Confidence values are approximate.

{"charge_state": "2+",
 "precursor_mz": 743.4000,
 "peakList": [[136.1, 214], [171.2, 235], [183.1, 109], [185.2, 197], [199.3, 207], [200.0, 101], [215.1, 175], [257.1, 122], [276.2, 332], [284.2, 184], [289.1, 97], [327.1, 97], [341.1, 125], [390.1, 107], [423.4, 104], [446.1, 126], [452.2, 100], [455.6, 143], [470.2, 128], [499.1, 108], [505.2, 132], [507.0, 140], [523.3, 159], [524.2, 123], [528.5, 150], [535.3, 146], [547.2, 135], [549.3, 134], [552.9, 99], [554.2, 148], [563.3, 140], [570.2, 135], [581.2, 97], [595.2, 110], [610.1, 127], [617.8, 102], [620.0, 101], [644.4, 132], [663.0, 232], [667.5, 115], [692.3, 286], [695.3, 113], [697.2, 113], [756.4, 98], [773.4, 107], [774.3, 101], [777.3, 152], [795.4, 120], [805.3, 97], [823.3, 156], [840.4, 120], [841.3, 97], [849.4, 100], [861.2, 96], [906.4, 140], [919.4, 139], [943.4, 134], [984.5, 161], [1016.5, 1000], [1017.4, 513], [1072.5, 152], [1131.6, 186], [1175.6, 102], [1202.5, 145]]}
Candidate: IAVADPNITISDTR (0.99)
Calculated monoisotopic mass: 1484.7835 Da
Precursor error: +1.3 ppm
Share of listed intensity explained: 34%
Bond coverage: 8 of 13
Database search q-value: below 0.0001
Protein: Na-Ca exchanger/integrin-beta4 (Tery_0666, Q118G9)
Location: 545-558
Species: Trichodesmium erythraeum
Residues whose order the peaks leave open: I1-A2, T9-D12, T13-R14
Labelled peaks:
185.2 b2
276.2 y2
284.2 b3
452.2 b5-H2O
470.2 b5
549.3 b6-H2O
692.3 y6
805.3 y7
919.4 y8
1016.5 y9
1017.4 y9 isotope
1131.6 y10
1202.5 y11

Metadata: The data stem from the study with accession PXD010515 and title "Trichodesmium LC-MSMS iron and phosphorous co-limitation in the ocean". The sample was obtained from Trichodesmium erythraeum IMS101. Experimental condition: strain: IMS101. Cleavage enzyme: trypsin. Instrument = Orbitrap Fusion. Fragment masses are of low resolution, good to about 0.5 m/z.